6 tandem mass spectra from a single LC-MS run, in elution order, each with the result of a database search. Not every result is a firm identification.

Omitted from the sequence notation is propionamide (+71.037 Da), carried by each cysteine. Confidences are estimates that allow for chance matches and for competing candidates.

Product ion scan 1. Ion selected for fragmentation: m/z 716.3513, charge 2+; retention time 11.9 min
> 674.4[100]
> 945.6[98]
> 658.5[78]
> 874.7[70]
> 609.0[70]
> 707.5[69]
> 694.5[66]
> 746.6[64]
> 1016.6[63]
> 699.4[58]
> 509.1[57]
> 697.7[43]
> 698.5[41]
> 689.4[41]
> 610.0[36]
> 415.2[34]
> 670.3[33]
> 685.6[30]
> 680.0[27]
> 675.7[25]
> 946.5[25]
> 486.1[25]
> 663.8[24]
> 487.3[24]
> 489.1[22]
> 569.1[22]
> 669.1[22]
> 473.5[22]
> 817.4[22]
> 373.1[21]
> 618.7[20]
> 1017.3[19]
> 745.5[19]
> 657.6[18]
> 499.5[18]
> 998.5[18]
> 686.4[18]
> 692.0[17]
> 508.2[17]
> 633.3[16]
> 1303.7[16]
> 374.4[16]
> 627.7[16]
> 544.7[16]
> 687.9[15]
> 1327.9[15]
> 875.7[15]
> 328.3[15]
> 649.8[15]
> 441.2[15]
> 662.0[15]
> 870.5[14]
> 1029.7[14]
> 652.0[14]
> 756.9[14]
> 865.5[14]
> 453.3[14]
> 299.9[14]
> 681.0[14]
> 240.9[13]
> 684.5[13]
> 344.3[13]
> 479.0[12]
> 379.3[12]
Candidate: DVEAAAEAGNERAK with an M+1 precursor (high, 99%)
Fragment ions:
> 674.4[100] "y6"
> 945.6[98] "y9"
> 658.5[78] "y13²⁺"
> 874.7[70] "y8"
> 609.0[70] "y12²⁺"
> 707.5[69] "?"
> 694.5[66] "?"
> 746.6[64] "?"
> 1016.6[63] "y10"
> 699.4[58] "?"
> 509.1[57] "y10²⁺"
> 697.7[43] "?"
> 698.5[41] "?"
> 689.4[41] "?"
> 610.0[36] "?"
> 415.2[34] "b4"
> 670.3[33] "?"
> 685.6[30] "?"
> 680.0[27] "?"
> 675.7[25] "?"
> 946.5[25] "y9 isotope"
> 486.1[25] "?"
> 663.8[24] "?"
> 487.3[24] "?"
> 489.1[22] "?"
> 569.1[22] "?"
> 669.1[22] "?"
> 473.5[22] "y9²⁺"
> 817.4[22] "?"
> 373.1[21] "?"
> 618.7[20] "?"
> 1017.3[19] "?"
> 745.5[19] "y7"
> 657.6[18] "?"
> 499.5[18] "?"
> 998.5[18] "y10-H2O"
> 686.4[18] "?"
> 692.0[17] "?"
> 508.2[17] "?"
> 633.3[16] "?"
> 1303.7[16] "?"
> 374.4[16] "?"
> 627.7[16] "?"
> 544.7[16] "?"
> 687.9[15] "?"
> 1327.9[15] "?"
> 875.7[15] "y8 isotope"
> 328.3[15] "?"
> 649.8[15] "?"
> 441.2[15] "?"
> 662.0[15] "?"
> 870.5[14] "?"
> 1029.7[14] "?"
> 652.0[14] "?"
> 756.9[14] "?"
> 865.5[14] "?"
> 453.3[14] "?"
> 299.9[14] "?"
> 681.0[14] "?"
> 240.9[13] "?"
> 684.5[13] "?"
> 344.3[13] "?"
> 479.0[12] "?"
> 379.3[12] "?"

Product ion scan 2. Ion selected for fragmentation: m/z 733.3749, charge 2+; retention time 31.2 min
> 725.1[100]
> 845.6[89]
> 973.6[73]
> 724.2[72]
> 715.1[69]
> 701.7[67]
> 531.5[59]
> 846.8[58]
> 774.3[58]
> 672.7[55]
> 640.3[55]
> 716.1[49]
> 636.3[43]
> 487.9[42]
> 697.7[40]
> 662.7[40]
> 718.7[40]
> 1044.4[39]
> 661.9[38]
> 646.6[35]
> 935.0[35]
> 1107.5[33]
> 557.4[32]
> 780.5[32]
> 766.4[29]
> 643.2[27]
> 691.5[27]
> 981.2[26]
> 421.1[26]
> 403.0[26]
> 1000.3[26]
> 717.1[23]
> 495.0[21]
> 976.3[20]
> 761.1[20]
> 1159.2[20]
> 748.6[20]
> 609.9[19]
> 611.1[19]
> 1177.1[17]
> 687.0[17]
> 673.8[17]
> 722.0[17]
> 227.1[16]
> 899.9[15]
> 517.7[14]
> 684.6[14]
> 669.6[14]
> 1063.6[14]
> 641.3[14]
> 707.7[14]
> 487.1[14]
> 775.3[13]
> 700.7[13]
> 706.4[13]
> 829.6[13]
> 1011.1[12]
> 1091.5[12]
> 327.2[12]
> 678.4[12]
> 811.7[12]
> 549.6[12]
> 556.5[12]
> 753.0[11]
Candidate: SVFSAKAQDNELR with an M+1 precursor (high, 99%)
Fragment ions:
> 725.1[100] "?"
> 845.6[89] "y7"
> 973.6[73] "y8"
> 724.2[72] "prec-H2O²⁺"
> 715.1[69] "?"
> 701.7[67] "?"
> 531.5[59] "y4"
> 846.8[58] "?"
> 774.3[58] "y6"
> 672.7[55] "?"
> 640.3[55] "?"
> 716.1[49] "?"
> 636.3[43] "?"
> 487.9[42] "?"
> 697.7[40] "?"
> 662.7[40] "?"
> 718.7[40] "?"
> 1044.4[39] "y9"
> 661.9[38] "?"
> 646.6[35] "y5"
> 935.0[35] "?"
> 1107.5[33] "?"
> 557.4[32] "?"
> 780.5[32] "?"
> 766.4[29] "?"
> 643.2[27] "?"
> 691.5[27] "b7"
> 981.2[26] "?"
> 421.1[26] "?"
> 403.0[26] "?"
> 1000.3[26] "?"
> 717.1[23] "?"
> 495.0[21] "?"
> 976.3[20] "?"
> 761.1[20] "?"
> 1159.2[20] "?"
> 748.6[20] "?"
> 609.9[19] "?"
> 611.1[19] "?"
> 1177.1[17] "?"
> 687.0[17] "?"
> 673.8[17] "?"
> 722.0[17] "?"
> 227.1[16] "?"
> 899.9[15] "?"
> 517.7[14] "?"
> 684.6[14] "?"
> 669.6[14] "?"
> 1063.6[14] "?"
> 641.3[14] "?"
> 707.7[14] "?"
> 487.1[14] "?"
> 775.3[13] "y6 isotope"
> 700.7[13] "?"
> 706.4[13] "?"
> 829.6[13] "?"
> 1011.1[12] "?"
> 1091.5[12] "?"
> 327.2[12] "?"
> 678.4[12] "?"
> 811.7[12] "?"
> 549.6[12] "?"
> 556.5[12] "?"
> 753.0[11] "?"

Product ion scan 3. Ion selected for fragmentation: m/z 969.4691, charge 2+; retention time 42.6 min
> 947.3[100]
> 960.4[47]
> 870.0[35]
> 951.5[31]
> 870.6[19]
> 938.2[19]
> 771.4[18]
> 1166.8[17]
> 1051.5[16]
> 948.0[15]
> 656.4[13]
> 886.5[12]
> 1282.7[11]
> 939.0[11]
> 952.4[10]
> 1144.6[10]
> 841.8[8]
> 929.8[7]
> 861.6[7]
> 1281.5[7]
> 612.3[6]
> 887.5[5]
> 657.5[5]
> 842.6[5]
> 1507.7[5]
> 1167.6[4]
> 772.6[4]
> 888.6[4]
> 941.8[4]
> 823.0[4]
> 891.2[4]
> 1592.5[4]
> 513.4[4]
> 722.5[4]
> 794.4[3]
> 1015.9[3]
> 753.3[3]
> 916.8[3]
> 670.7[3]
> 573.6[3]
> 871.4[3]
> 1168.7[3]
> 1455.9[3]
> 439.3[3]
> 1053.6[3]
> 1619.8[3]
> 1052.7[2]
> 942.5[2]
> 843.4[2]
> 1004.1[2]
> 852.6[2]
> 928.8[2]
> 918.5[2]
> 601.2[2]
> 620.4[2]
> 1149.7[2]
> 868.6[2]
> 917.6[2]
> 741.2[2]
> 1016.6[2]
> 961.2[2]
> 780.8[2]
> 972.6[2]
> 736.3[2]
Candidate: TPGREDDDEEIKLYTR with an M+1 precursor (high, 99%)
Fragment ions:
> 947.3[100] "?"
> 960.4[47] "prec-H2O²⁺"
> 870.0[35] "y14²⁺"
> 951.5[31] "?"
> 870.6[19] "?"
> 938.2[19] "?"
> 771.4[18] "b7"
> 1166.8[17] "y9"
> 1051.5[16] "y8"
> 948.0[15] "?"
> 656.4[13] "b6"
> 886.5[12] "b8"
> 1282.7[11] "?"
> 939.0[11] "?"
> 952.4[10] "?"
> 1144.6[10] "b10"
> 841.8[8] "y13²⁺"
> 929.8[7] "?"
> 861.6[7] "?"
> 1281.5[7] "?"
> 612.3[6] "?"
> 887.5[5] "b8 isotope"
> 657.5[5] "b6 isotope"
> 842.6[5] "?"
> 1507.7[5] "y12-H2O"
> 1167.6[4] "y9 isotope"
> 772.6[4] "?"
> 888.6[4] "?"
> 941.8[4] "?"
> 823.0[4] "?"
> 891.2[4] "?"
> 1592.5[4] "?"
> 513.4[4] "a5"
> 722.5[4] "?"
> 794.4[3] "?"
> 1015.9[3] "?"
> 753.3[3] "b7-H2O"
> 916.8[3] "?"
> 670.7[3] "?"
> 573.6[3] "?"
> 871.4[3] "?"
> 1168.7[3] "?"
> 1455.9[3] "?"
> 439.3[3] "y3"
> 1053.6[3] "?"
> 1619.8[3] "?"
> 1052.7[2] "y8 isotope"
> 942.5[2] "?"
> 843.4[2] "?"
> 1004.1[2] "?"
> 852.6[2] "?"
> 928.8[2] "?"
> 918.5[2] "y15²⁺"
> 601.2[2] "?"
> 620.4[2] "?"
> 1149.7[2] "?"
> 868.6[2] "?"
> 917.6[2] "?"
> 741.2[2] "?"
> 1016.6[2] "?"
> 961.2[2] "?"
> 780.8[2] "?"
> 972.6[2] "?"
> 736.3[2] "?"

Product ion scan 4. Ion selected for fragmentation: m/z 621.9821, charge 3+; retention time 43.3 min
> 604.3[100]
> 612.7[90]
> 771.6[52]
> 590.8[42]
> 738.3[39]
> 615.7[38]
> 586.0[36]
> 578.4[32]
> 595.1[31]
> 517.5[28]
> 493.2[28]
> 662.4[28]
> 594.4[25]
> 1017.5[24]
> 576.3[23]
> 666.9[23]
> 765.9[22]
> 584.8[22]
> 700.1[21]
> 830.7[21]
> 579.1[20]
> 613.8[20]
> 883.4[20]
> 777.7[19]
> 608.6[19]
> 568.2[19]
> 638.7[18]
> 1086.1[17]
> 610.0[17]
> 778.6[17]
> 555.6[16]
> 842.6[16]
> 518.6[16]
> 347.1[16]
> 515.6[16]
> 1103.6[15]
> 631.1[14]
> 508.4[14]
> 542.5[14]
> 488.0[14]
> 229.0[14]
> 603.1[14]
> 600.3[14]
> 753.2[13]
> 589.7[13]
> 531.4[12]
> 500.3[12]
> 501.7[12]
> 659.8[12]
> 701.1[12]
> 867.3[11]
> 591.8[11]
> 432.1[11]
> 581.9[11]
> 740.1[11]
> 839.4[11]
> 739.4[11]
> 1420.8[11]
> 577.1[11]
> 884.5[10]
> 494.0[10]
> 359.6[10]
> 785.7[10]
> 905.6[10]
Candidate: EAMAKAVEAGKDGLESTR with an M+1 precursor (medium, 80%)
Fragment ions:
> 604.3[100] "?"
> 612.7[90] "?"
> 771.6[52] "?"
> 590.8[42] "?"
> 738.3[39] "?"
> 615.7[38] "prec-H2O³⁺"
> 586.0[36] "?"
> 578.4[32] "?"
> 595.1[31] "?"
> 517.5[28] "y10²⁺"
> 493.2[28] "?"
> 662.4[28] "y6"
> 594.4[25] "?"
> 1017.5[24] "?"
> 576.3[23] "?"
> 666.9[23] "?"
> 765.9[22] "?"
> 584.8[22] "?"
> 700.1[21] "?"
> 830.7[21] "b8"
> 579.1[20] "y17³⁺"
> 613.8[20] "?"
> 883.4[20] "?"
> 777.7[19] "y7"
> 608.6[19] "?"
> 568.2[19] "?"
> 638.7[18] "?"
> 1086.1[17] "?"
> 610.0[17] "?"
> 778.6[17] "?"
> 555.6[16] "?"
> 842.6[16] "?"
> 518.6[16] "?"
> 347.1[16] "?"
> 515.6[16] "?"
> 1103.6[15] "?"
> 631.1[14] "?"
> 508.4[14] "?"
> 542.5[14] "?"
> 488.0[14] "y14³⁺"
> 229.0[14] "?"
> 603.1[14] "?"
> 600.3[14] "?"
> 753.2[13] "?"
> 589.7[13] "?"
> 531.4[12] "b5"
> 500.3[12] "?"
> 501.7[12] "?"
> 659.8[12] "?"
> 701.1[12] "?"
> 867.3[11] "?"
> 591.8[11] "?"
> 432.1[11] "?"
> 581.9[11] "y11²⁺"
> 740.1[11] "?"
> 839.4[11] "?"
> 739.4[11] "?"
> 1420.8[11] "?"
> 577.1[11] "?"
> 884.5[10] "?"
> 494.0[10] "?"
> 359.6[10] "?"
> 785.7[10] "b16-H2O²⁺"
> 905.6[10] "y8"

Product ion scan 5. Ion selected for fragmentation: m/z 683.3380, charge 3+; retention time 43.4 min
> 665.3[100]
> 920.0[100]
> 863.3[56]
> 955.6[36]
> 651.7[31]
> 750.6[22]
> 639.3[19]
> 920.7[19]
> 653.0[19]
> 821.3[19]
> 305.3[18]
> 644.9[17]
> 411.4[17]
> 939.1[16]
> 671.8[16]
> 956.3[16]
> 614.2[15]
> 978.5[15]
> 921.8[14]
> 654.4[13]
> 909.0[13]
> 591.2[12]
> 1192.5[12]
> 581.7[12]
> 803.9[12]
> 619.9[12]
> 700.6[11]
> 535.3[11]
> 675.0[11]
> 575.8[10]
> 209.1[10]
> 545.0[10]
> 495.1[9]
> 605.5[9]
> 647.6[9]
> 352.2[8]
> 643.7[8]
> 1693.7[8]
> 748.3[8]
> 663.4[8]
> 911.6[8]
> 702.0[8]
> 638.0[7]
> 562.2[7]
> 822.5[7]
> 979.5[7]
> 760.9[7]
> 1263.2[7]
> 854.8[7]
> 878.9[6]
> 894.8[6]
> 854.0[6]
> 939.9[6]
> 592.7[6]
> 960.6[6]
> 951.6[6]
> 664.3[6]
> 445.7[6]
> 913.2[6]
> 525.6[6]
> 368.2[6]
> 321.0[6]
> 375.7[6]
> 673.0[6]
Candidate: HANPCGVASAETISEAYKK with an M+1 precursor (high, 99%)
Fragment ions:
> 665.3[100] "?"
> 920.0[100] "y17²⁺"
> 863.3[56] "y16²⁺"
> 955.6[36] "y18²⁺"
> 651.7[31] "?"
> 750.6[22] "b7"
> 639.3[19] "?"
> 920.7[19] "?"
> 653.0[19] "b13-H2O²⁺"
> 821.3[19] "b8"
> 305.3[18] "b3-H2O"
> 644.9[17] "?"
> 411.4[17] "b8²⁺"
> 939.1[16] "?"
> 671.8[16] "?"
> 956.3[16] "?"
> 614.2[15] "y11²⁺"
> 978.5[15] "?"
> 921.8[14] "?"
> 654.4[13] "?"
> 909.0[13] "?"
> 591.2[12] "?"
> 1192.5[12] "b12-NH3"
> 581.7[12] "?"
> 803.9[12] "?"
> 619.9[12] "?"
> 700.6[11] "?"
> 535.3[11] "y9²⁺"
> 675.0[11] "?"
> 575.8[10] "y16³⁺"
> 209.1[10] "b2"
> 545.0[10] "?"
> 495.1[9] "?"
> 605.5[9] "b12²⁺"
> 647.6[9] "?"
> 352.2[8] "?"
> 643.7[8] "?"
> 1693.7[8] "?"
> 748.3[8] "?"
> 663.4[8] "?"
> 911.6[8] "?"
> 702.0[8] "?"
> 638.0[7] "?"
> 562.2[7] "?"
> 822.5[7] "?"
> 979.5[7] "?"
> 760.9[7] "b15-H2O²⁺"
> 1263.2[7] "?"
> 854.8[7] "?"
> 878.9[6] "?"
> 894.8[6] "?"
> 854.0[6] "y16-H2O²⁺"
> 939.9[6] "?"
> 592.7[6] "?"
> 960.6[6] "?"
> 951.6[6] "?"
> 664.3[6] "?"
> 445.7[6] "b9-H2O²⁺"
> 913.2[6] "?"
> 525.6[6] "?"
> 368.2[6] "?"
> 321.0[6] "?"
> 375.7[6] "b7²⁺"
> 673.0[6] "?"

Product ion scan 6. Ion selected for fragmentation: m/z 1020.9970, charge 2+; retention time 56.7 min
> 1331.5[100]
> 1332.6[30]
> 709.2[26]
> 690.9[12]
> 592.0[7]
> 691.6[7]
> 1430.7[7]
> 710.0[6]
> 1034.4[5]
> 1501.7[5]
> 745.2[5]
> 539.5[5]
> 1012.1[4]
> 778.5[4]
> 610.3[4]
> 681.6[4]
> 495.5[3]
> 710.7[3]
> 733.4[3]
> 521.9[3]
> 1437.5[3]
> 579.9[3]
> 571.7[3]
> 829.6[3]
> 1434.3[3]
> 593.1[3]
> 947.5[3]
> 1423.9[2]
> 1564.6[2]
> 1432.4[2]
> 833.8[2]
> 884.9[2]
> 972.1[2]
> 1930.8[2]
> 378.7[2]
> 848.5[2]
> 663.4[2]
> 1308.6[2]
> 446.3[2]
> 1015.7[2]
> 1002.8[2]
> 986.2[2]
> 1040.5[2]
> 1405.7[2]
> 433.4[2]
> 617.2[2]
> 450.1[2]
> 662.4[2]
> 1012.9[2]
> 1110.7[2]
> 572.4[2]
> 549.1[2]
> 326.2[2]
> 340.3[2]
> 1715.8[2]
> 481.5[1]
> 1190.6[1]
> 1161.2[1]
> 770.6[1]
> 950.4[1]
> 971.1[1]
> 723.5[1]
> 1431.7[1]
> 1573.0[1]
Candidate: EPVAAAAVPEASVDEAGEEAK with an M+1 precursor (high, 99%)
Fragment ions:
> 1331.5[100] "y13"
> 1332.6[30] "y13 isotope"
> 709.2[26] "?"
> 690.9[12] "?"
> 592.0[7] "?"
> 691.6[7] "?"
> 1430.7[7] "y14"
> 710.0[6] "?"
> 1034.4[5] "y10"
> 1501.7[5] "y15"
> 745.2[5] "?"
> 539.5[5] "b6"
> 1012.1[4] "?"
> 778.5[4] "a9"
> 610.3[4] "b7"
> 681.6[4] "?"
> 495.5[3] "?"
> 710.7[3] "?"
> 733.4[3] "y7"
> 521.9[3] "?"
> 1437.5[3] "?"
> 579.9[3] "?"
> 571.7[3] "?"
> 829.6[3] "?"
> 1434.3[3] "?"
> 593.1[3] "?"
> 947.5[3] "y9"
> 1423.9[2] "?"
> 1564.6[2] "b17"
> 1432.4[2] "?"
> 833.8[2] "?"
> 884.9[2] "?"
> 972.1[2] "?"
> 1930.8[2] "?"
> 378.7[2] "?"
> 848.5[2] "y8"
> 663.4[2] "?"
> 1308.6[2] "?"
> 446.3[2] "?"
> 1015.7[2] "?"
> 1002.8[2] "?"
> 986.2[2] "?"
> 1040.5[2] "?"
> 1405.7[2] "?"
> 433.4[2] "?"
> 617.2[2] "?"
> 450.1[2] "?"
> 662.4[2] "?"
> 1012.9[2] "?"
> 1110.7[2] "?"
> 572.4[2] "?"
> 549.1[2] "?"
> 326.2[2] "?"
> 340.3[2] "?"
> 1715.8[2] "?"
> 481.5[1] "?"
> 1190.6[1] "?"
> 1161.2[1] "?"
> 770.6[1] "?"
> 950.4[1] "?"
> 971.1[1] "?"
> 723.5[1] "?"
> 1431.7[1] "y14 isotope"
> 1573.0[1] "?"

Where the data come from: Sample organism: Eubacterium maltosivorans. Eubacterium maltosivorans, a human intestinal acetogen, was grown on lactate plus acetate, on H2/CO2, or on glucose to find proteins involved in lactate use and in the Wood-Ljungdahl pathway. Cell proteomes from each growth condition (three biological replicates each) were compared. Sample details: material: cells; time: late exponential phase. The enzyme used for digestion was trypsin. Instrument: LTQ Orbitrap (fragmentation by CID). The fragment scans are low resolution (about ±0.5 m/z).